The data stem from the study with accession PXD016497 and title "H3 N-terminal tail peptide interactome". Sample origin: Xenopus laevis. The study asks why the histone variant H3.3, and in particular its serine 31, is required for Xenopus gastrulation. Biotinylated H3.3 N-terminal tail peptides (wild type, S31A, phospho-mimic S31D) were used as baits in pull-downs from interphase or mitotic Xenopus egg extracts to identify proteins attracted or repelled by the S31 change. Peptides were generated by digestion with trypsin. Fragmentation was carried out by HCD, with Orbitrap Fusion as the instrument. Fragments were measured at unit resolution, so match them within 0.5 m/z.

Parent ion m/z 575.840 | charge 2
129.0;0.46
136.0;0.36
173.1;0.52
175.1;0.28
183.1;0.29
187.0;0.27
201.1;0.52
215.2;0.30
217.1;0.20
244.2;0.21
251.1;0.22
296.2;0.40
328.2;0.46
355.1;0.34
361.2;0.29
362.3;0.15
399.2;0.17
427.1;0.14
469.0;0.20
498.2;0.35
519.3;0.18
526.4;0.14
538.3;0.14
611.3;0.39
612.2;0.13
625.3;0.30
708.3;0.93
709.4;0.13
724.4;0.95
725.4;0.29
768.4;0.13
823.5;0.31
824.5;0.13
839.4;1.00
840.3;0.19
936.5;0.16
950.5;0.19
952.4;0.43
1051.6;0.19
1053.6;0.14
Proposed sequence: VDLVLLHWR - 99%
Elemental formula: C55H87N15O12
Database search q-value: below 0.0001
Measured neutral mass: 1149.665 Da
Order taken from the database: none
Annotated peaks: 175.1 = y1 +R, 361.2 = y2 +W, 498.2 = y3 +H, 611.3 = y4 +L, 724.4 = y5 +L, 823.5 = y6 +V, 936.5 = y7 +L, 469.0 = y7(2+), 1051.6 = y8 +D, 526.4 = y8(2+), 215.2 = b2 +VD, 328.2 = b3 +L, 427.1 = b4 +V, 187.0 = a2, 399.2 = a4, 612.2 = y4 M+1, 725.4 = y5 M+1, 824.5 = y6 M+1